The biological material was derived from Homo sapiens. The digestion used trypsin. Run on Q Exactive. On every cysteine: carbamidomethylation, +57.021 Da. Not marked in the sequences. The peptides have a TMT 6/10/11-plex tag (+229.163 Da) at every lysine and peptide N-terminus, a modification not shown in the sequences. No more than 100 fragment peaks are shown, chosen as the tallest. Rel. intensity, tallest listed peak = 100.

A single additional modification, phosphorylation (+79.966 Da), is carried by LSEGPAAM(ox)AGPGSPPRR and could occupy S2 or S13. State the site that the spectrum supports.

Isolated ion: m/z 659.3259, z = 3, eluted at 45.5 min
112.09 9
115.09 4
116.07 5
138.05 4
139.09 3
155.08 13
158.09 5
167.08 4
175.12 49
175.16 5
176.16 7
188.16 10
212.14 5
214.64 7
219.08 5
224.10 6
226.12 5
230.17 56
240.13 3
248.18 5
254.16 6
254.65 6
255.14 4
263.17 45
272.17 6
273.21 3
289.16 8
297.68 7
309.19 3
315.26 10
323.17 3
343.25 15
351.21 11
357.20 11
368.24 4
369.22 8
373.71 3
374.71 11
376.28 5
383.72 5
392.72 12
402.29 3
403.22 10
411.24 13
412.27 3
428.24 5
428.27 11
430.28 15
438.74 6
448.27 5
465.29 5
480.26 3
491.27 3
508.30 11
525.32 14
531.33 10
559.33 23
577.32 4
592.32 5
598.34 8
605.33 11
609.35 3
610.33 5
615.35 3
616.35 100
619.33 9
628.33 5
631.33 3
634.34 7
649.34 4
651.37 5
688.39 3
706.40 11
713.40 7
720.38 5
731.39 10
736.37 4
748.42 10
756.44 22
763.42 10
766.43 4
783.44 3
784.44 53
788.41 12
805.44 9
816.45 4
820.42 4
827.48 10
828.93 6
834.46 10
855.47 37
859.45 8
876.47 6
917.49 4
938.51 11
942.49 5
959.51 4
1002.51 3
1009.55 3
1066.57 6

The position is S13, as in LSEGPAAM(ox)AGPGS(ph)PPRR. The ion evidence from b4 at 616.35, b6 at 784.44 and b7 at 855.47 matches a modified S13 and not a modification on S2.

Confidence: confident
What each peak is: 112.09 is imm. R-NH3; 155.08 is int. GP; 158.09 is y1-NH3; 175.12 is y1; 214.64 is y3^2; 219.08 is int. AM(ox); 226.12 is int. GPA; 230.17 is cleaved tag; 240.13 is int. PAA; 254.16 is int. PR; 254.65 is y4-NH3^2; 263.17 is y4^2; 297.68 is y5-H3PO4^2; 315.26 is a1; 343.25 is b1; 351.21 is int. PPR; 374.71 is y7-H3PO4^2; 402.29 is a2; 403.22 is y8-H3PO4^2; 411.24 is y3-NH3; 412.27 is b2-H2O; 428.27 is y3; 430.28 is b2; 438.74 is y9-H3PO4^2; 508.30 is y4-NH3; 525.32 is y4; 531.33 is a3; 559.33 is b3; 598.34 is b4-H2O; 616.35 is b4; 651.37 is y6-H3PO4; 713.40 is b5; 748.42 is y7-H3PO4; 756.44 is a6; 766.43 is b6-H2O; 784.44 is b6; 805.44 is y8-H3PO4; 827.48 is a7; 855.47 is b7; 876.47 is y9-H3PO4; 938.51 is b8-CH4SO; 1002.51 is b8; 1009.55 is b9-CH4SO; 1066.57 is b10-CH4SO